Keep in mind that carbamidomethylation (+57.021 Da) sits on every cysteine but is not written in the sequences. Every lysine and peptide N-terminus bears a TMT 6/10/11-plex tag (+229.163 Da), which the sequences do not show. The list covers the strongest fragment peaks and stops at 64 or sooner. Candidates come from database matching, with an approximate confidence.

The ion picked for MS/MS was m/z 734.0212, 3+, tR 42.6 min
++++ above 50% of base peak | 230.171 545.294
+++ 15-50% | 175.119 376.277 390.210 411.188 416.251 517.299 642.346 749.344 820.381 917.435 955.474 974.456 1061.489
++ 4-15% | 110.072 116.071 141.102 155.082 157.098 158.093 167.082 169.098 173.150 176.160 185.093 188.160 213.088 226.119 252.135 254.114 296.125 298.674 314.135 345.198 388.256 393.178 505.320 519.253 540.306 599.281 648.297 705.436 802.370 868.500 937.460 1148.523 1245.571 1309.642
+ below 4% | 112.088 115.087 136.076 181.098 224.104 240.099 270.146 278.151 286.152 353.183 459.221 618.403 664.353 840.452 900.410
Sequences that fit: {"WEPPTDPSSGPATEESQR": 0.99}
Modifications: only the fixed ones
Formula: C91[13C]4H143N24[15N]O35
Calculated monoisotopic mass: 2199.0283 Da
Precursor error: +6.1 ppm
Explained intensity: 81%
Backbone bonds with an ion: 15 of 17
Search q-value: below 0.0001
Identified fragments: y1 = 175.12, y3 = 390.21, y4 = 519.25, y5 = 648.30, y6 = 749.34, y7 = 820.38, y8 = 917.44, y8^2+ = 459.22, y9 = 974.46, y10 = 1061.49, y11 = 1148.52, y12 = 1245.57, b1 = 416.25, b2 = 545.29, b3 = 642.35, b5 = 840.45, b6 = 955.47, y1-NH3 = 158.09, y2-NH3 = 286.15, y7-H2O = 802.37, y8-NH3 = 900.41, b6-H2O = 937.46, a1 = 388.26, a2 = 517.30, int. PA-CO = 141.10, int. GP = 155.08, int. PS-CO = 157.10, int. PS-H2O = 167.08, int. PA = 169.10, int. PS = 185.09, int. DP = 213.09, int. GPA = 226.12, int. PAT-H2O = 252.14, int. PAT = 270.15, int. PTD-H2O = 296.13, int. PTD = 314.14, int. PPTD = 411.19, R-NH3 immonium = 112.09, whole tag = 230.17

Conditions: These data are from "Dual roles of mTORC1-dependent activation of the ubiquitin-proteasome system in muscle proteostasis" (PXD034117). Organism(s): Mus musculus. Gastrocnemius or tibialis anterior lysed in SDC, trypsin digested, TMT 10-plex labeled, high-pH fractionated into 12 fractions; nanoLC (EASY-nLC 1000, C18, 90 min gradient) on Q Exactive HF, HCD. Sample details: material: skeletal muscle. Protein digestion was performed with trypsin. The measurements were made on Q Exactive HF.